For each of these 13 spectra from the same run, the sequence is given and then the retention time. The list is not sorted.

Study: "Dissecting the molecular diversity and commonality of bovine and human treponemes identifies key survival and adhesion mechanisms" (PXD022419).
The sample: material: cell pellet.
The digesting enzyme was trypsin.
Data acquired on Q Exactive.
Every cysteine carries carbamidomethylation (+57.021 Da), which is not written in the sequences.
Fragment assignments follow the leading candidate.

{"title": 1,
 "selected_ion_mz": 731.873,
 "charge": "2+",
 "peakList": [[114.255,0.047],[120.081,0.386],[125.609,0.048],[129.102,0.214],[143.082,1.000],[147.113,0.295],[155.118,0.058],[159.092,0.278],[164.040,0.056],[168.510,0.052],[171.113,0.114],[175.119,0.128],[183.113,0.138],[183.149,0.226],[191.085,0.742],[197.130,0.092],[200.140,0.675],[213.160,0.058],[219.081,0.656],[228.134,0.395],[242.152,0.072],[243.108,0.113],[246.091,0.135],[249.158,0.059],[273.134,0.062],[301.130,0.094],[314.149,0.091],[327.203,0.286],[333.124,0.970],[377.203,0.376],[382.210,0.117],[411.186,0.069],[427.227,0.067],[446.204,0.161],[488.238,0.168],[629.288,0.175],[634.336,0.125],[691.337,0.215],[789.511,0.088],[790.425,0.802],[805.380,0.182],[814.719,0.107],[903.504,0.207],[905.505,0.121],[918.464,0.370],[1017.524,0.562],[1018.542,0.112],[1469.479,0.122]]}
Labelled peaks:
- 129.10: y1-H2O
- 147.11: y1
- 159.09: immonium W
- 191.09: a2
- 200.14: internal NI-CO
- 213.16: internal IV
- 219.08: b2
- 228.13: internal NI
- 246.09: internal MN
- 273.13: internal NW-CO
- 301.13: internal NW
- 327.20: internal NIV
- 333.12: b3
- 377.20: y3
- 446.20: b4
- 488.24: y4-NH3
- 691.34: y5
- 805.38: y6
- 918.46: y7
- 1017.52: y8
Likeliest peptide: SMNIVLNWQTEK
Estimated confidence: 99%
RT: 57.6 min

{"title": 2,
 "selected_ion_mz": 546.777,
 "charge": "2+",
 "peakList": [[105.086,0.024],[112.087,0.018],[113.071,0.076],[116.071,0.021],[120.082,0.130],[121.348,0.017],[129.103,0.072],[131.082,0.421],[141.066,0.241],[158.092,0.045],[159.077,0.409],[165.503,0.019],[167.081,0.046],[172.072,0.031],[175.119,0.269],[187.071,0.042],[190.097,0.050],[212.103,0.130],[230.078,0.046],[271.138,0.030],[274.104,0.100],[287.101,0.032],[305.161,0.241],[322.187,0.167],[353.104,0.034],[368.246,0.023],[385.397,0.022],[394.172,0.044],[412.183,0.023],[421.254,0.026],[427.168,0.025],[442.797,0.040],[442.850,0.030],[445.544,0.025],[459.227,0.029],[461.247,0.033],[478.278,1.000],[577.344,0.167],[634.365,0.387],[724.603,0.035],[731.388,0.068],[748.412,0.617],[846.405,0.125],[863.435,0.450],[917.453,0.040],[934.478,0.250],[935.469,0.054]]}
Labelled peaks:
- 112.09: immonium R-NH3
- 120.08: immonium F
- 131.08: a2
- 141.07: b2-H2O
- 158.09: y1-NH3
- 159.08: b2
- 172.07: internal NG
- 175.12: y1
- 187.07: internal AD
- 212.10: b3-H2O
- 230.08: internal DN
- 271.14: internal NGV
- 274.10: internal SAD
- 287.10: internal DNG
- 305.16: y2-NH3
- 322.19: y2
- 421.25: y3
- 459.23: y9-NH3²⁺
- 461.25: y4-NH3
- 478.28: y4
- 577.34: y5
- 634.37: y6
- 731.39: y7-NH3
- 748.41: y7
- 846.41: y8-NH3
- 863.44: y8
- 917.45: y9-NH3
- 934.48: y9
Likeliest peptide: ASADNGVGVFR
Estimated confidence: 99%
RT: 36.6 min

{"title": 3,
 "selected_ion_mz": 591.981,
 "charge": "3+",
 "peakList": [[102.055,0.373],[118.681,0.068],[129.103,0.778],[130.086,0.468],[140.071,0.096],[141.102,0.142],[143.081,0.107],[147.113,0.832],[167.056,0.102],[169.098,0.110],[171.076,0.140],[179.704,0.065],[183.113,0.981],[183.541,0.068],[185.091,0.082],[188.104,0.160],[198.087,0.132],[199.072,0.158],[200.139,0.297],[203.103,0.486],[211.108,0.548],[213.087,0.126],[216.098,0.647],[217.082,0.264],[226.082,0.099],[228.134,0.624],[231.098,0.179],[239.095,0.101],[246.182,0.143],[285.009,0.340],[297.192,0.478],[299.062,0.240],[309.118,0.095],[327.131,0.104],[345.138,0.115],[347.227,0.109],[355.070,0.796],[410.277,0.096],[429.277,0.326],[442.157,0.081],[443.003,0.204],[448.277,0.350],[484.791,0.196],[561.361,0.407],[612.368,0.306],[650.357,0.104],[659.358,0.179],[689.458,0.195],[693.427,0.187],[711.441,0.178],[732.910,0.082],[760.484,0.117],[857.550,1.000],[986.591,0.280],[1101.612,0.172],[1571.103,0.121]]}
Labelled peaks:
- 102.06: immonium E
- 129.10: y1-H2O
- 130.09: y1-NH3
- 147.11: y1
- 200.14: a2
- 211.11: b2-NH3
- 228.13: b2
- 246.18: y2
- 297.19: internal PAK
- 327.13: internal NTE-H2O
- 345.14: internal NTE
- 347.23: y3
- 410.28: internal PAKL
- 429.28: y8²⁺
- 448.28: y4
- 484.79: y9-H2O²⁺
- 561.36: y5
- 612.37: internal PAKLTT
- 689.46: y6
- 760.48: y7
- 857.55: y8
- 986.59: y9
- 1101.61: y10
Likeliest peptide: LNTENTDEPAKLTTVK
Estimated confidence: 99%
RT: 32.0 min

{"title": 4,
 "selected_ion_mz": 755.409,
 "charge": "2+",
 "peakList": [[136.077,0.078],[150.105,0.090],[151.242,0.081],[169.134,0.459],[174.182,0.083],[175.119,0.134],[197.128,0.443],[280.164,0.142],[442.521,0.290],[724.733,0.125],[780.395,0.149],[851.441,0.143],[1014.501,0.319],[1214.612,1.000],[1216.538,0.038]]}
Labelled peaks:
- 136.08: immonium Y
- 169.13: a2
- 175.12: y1
- 197.13: b2
- 780.40: y6
- 851.44: y7
- 1014.50: y8
- 1214.61: y10
Likeliest peptide: VPVTVYAVQYSQR
Estimated confidence: 99%
RT: 47.3 min

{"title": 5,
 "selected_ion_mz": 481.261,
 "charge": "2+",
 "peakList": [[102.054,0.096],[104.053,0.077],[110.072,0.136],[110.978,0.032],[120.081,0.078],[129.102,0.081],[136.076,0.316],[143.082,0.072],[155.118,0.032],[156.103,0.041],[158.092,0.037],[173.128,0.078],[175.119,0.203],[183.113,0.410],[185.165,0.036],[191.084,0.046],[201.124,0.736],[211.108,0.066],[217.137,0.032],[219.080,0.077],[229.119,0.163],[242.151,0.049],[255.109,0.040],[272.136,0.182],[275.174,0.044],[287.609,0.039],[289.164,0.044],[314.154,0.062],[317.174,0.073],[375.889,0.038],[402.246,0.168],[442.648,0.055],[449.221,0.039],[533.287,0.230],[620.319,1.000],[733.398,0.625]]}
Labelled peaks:
- 102.05: a1
- 104.05: immonium M
- 158.09: y1-NH3
- 175.12: y1
- 191.08: internal SM-CO
- 201.12: a2
- 211.11: b2-H2O
- 219.08: internal SM
- 229.12: b2
- 272.14: y2-NH3
- 289.16: y2
- 402.25: y3
- 533.29: y4
- 620.32: y5
- 733.40: y6
Likeliest peptide: EVISMLNR
Estimated confidence: 99%
RT: 42.6 min

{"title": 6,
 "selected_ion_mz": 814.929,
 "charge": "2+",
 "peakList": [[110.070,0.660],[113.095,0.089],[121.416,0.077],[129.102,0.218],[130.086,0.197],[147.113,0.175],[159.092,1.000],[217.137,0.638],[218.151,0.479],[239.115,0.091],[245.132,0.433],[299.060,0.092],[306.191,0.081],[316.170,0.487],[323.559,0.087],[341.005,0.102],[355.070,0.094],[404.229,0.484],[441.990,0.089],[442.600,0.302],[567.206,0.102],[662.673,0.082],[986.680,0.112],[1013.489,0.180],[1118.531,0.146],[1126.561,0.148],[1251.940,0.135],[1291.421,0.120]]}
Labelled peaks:
- 110.07: immonium H
- 129.10: y1-H2O
- 130.09: y1-NH3
- 147.11: y1
- 159.09: immonium W
- 217.14: a2
- 218.15: y2
- 239.12: internal HT
- 245.13: b2
- 316.17: b3
- 404.23: y3
- 1126.56: b11
Likeliest peptide: MIALHTSGSDLVWAK
Estimated confidence: 99%
RT: 51.5 min

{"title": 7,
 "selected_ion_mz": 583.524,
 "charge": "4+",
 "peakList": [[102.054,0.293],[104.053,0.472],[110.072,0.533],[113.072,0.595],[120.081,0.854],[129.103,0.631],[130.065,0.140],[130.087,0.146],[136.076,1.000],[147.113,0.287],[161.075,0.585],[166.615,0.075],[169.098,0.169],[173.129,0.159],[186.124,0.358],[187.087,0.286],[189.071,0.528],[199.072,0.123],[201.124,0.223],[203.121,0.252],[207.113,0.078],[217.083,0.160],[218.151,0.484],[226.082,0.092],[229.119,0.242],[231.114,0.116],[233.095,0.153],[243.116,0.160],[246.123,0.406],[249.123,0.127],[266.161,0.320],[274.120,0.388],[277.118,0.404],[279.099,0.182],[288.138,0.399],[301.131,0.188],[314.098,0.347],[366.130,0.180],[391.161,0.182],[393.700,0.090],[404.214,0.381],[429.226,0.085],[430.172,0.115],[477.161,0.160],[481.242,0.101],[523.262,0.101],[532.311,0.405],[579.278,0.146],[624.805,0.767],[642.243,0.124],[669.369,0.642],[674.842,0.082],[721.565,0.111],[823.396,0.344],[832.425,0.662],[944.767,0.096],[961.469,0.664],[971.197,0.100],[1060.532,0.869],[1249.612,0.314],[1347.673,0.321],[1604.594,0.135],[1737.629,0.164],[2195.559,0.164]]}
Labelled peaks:
- 102.05: immonium E
- 104.05: immonium M
- 110.07: immonium H
- 120.08: immonium F
- 129.10: y1-H2O
- 130.09: y1-NH3
- 136.08: immonium Y
- 147.11: y1
- 161.08: internal GM-CO
- 186.12: internal KG
- 189.07: internal GM
- 199.07: internal SE-H2O
- 201.12: y2-NH3
- 203.12: internal MV-CO
- 217.08: internal SE
- 218.15: y2
- 229.12: internal VE
- 231.11: internal MV
- 249.12: internal EF-CO
- 266.16: internal HK
- 277.12: internal EF
- 279.10: b2
- 288.14: internal VGM
- 301.13: internal YH
- 366.13: b3
- 391.16: internal FEN
- 404.21: y4
- 429.23: internal YHK
- 430.17: internal EYH
- 477.16: b4-H2O
- 481.24: y8²⁺
- 532.31: y5
- 624.81: y11²⁺
- 642.24: b5
- 669.37: y6
- 832.43: y7
- 961.47: y8
- 1060.53: y9
- 1347.67: y12
Likeliest peptide: YDSEFENVVGMVEYHKGEAK
Estimated confidence: 99%
RT: 55.5 min

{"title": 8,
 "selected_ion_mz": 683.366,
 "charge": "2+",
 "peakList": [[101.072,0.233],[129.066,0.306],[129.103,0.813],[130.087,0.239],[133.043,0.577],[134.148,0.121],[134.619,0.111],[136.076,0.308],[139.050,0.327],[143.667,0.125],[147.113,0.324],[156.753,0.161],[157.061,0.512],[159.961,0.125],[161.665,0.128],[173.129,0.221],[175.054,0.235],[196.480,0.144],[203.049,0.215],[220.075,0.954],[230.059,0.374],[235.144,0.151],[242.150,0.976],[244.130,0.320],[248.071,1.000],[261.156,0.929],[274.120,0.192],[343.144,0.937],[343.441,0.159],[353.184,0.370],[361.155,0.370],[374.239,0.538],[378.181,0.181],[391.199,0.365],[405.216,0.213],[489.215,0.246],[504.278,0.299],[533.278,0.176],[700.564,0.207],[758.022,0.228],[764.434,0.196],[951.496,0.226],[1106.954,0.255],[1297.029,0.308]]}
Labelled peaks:
- 101.07: immonium Q
- 129.10: y1-H2O
- 130.09: y1-NH3
- 133.04: a1
- 136.08: immonium Y
- 147.11: y1
- 220.08: a2
- 230.06: b2-H2O
- 242.15: internal LQ
- 244.13: y2-NH3
- 248.07: b2
- 261.16: y2
- 343.14: b3-H2O
- 361.16: b3
- 374.24: y3
- 391.20: internal QYV
- 405.22: internal IQY
- 489.22: b4
- 533.28: internal QIQY
- 764.43: y6
Likeliest peptide: CSLQIQYVINK
Estimated confidence: 99%
RT: 50.0 min

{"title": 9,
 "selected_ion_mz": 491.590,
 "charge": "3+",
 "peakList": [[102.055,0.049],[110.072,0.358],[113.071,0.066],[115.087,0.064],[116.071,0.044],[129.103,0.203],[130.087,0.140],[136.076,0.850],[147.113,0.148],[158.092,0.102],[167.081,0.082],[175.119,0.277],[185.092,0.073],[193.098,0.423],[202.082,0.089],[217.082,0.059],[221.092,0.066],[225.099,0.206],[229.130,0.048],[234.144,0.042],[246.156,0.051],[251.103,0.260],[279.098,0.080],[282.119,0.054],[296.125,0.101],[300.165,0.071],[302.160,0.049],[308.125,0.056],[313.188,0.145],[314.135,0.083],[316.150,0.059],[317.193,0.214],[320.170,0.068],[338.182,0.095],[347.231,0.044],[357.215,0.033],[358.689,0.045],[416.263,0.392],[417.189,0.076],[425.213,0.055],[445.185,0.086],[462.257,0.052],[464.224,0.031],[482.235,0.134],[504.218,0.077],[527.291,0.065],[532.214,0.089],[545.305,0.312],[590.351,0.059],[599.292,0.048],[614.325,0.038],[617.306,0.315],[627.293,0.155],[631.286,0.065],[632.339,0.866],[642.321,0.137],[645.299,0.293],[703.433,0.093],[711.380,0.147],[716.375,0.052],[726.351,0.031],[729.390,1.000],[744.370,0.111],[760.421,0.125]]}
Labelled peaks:
- 102.06: immonium E
- 110.07: immonium H
- 136.08: immonium Y
- 158.09: y1-NH3
- 167.08: internal PS-H2O
- 175.12: y1
- 185.09: internal PS
- 193.10: internal GY-CO
- 217.08: internal SE
- 221.09: internal GY
- 225.10: internal SH
- 229.13: y2-NH3
- 246.16: y2
- 282.12: internal HSG
- 296.13: internal PSE-H2O
- 300.17: y3-NH3
- 308.13: internal SGY
- 314.14: internal PSE
- 316.15: internal SEV
- 317.19: y3
- 320.17: b3-H2O
- 338.18: b3
- 416.26: y4
- 425.21: b4
- 445.19: internal HSGY
- 464.22: b5-H2O
- 482.24: b5
- 527.29: y5-H2O
- 545.31: y5
- 614.33: y6-H2O
- 617.31: a6
- 627.29: b6-H2O
- 632.34: y6
- 645.30: b6
- 711.38: y7-H2O
- 716.38: a7
- 726.35: b7-H2O
- 729.39: y7
- 744.37: b7
Likeliest peptide: LSHSGYVPSEVAAR
Estimated confidence: 99%
RT: 31.7 min

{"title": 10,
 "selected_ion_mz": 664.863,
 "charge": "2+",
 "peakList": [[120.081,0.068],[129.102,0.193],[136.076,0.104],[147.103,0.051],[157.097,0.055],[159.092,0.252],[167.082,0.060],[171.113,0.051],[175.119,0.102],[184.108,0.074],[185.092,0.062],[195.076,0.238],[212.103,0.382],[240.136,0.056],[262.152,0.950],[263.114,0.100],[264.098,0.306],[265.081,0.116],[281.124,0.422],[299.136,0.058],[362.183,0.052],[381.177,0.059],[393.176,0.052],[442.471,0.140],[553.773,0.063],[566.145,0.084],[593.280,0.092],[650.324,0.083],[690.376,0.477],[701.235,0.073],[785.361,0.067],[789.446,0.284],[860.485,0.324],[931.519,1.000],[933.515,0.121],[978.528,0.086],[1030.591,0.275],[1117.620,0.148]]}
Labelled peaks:
- 157.10: internal PS-CO
- 167.08: internal PS-H2O
- 171.11: internal VA
- 175.12: y1
- 184.11: a2
- 185.09: internal PS
- 195.08: b2-NH3
- 212.10: b2
- 262.15: y2
- 281.12: b3-H2O
- 299.14: b3
- 381.18: b4-NH3
- 690.38: y6
- 789.45: y7
- 860.49: y8
- 931.52: y9
- 1030.59: y10
- 1117.62: y11
Likeliest peptide: NPSVAAVLVTDSR
Estimated confidence: 99%
RT: 47.4 min

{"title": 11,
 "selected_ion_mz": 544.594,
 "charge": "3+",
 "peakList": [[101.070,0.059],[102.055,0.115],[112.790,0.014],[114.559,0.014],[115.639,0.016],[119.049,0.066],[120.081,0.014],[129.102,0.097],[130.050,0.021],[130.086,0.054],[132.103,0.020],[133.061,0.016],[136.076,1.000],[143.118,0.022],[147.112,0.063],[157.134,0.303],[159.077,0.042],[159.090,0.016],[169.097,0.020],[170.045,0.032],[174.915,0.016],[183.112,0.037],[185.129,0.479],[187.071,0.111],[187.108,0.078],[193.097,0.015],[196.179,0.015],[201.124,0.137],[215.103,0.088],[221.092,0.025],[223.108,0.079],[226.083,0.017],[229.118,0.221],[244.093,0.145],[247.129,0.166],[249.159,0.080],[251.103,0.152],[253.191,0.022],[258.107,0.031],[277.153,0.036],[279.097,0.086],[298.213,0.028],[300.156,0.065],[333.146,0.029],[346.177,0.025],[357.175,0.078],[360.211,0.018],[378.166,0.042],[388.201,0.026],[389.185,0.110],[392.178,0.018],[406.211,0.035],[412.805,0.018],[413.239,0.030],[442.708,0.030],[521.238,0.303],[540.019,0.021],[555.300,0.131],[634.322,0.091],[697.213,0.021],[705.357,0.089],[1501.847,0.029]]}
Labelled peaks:
- 101.07: immonium Q
- 102.06: immonium E
- 129.10: y1-H2O
- 130.09: y1-NH3
- 136.08: immonium Y
- 147.11: y1
- 187.11: a2
- 215.10: b2
- 258.11: internal GEA
- 300.16: internal AID
- 357.18: internal IDQ
- 378.17: b3
- 388.20: y3-H2O
- 389.19: y3-NH3
- 392.18: internal DYL
- 406.21: y3
- 521.24: y4
- 634.32: y5
- 705.36: y6
Likeliest peptide: VDYLSYGEAIDQMK
Estimated confidence: 99%
RT: 60.7 min

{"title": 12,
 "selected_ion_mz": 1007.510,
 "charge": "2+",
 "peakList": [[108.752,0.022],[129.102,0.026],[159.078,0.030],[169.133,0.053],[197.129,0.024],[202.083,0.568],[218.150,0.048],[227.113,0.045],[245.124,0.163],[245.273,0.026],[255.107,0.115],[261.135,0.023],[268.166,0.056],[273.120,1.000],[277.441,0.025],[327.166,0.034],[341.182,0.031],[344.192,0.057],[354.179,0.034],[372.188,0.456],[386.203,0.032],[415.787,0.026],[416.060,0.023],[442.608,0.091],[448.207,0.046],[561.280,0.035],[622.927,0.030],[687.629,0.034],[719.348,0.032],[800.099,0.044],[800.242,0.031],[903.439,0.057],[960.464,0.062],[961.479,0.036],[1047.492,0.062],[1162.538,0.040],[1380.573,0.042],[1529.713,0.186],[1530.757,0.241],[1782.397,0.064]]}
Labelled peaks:
- 129.10: y1-H2O
- 159.08: internal SA
- 169.13: internal PV-CO
- 197.13: internal PV
- 202.08: b2
- 218.15: y2
- 245.12: a3
- 255.11: b3-H2O
- 268.17: internal PVA
- 273.12: b3
- 344.19: a4
- 354.18: b4-H2O
- 372.19: b4
- 386.20: internal VATN
- 448.21: y4
- 561.28: y5
- 719.35: y7
- 903.44: y9
- 960.46: y10
- 1047.49: y11
Likeliest peptide: NSAVIPVATNSGPSGTLDDAK
Estimated confidence: 99%
RT: 45.3 min

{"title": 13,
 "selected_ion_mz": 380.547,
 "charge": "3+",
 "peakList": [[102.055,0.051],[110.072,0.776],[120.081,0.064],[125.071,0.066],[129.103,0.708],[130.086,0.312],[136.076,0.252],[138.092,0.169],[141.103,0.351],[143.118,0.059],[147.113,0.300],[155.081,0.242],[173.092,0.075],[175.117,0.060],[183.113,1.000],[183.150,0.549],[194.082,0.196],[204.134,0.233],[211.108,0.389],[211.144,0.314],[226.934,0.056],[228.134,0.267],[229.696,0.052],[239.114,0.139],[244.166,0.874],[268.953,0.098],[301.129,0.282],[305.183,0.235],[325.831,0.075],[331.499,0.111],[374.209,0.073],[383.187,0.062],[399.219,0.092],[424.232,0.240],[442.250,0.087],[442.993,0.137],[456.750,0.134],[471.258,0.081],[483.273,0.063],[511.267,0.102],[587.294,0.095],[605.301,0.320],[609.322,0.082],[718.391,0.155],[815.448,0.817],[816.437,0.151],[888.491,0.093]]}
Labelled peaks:
- 110.07: immonium H
- 129.10: y1-H2O
- 130.09: y1-NH3
- 136.08: immonium Y
- 147.11: y1
- 183.15: internal PL-CO
- 204.13: y2
- 211.11: b2-NH3
- 211.14: internal PL
- 228.13: b2
- 239.11: internal HT
- 301.13: internal YH
- 305.18: y3
- 374.21: internal PLY
- 399.22: y7-H2O²⁺
- 424.23: y4-H2O
- 456.75: y8²⁺
- 471.26: internal PPLY
- 511.27: internal PLYH
- 587.29: y5-H2O
- 605.30: y5
- 718.39: y6
- 815.45: y7
Likeliest peptide: LNPPLYHTGK
Estimated confidence: 99%
RT: 29.7 min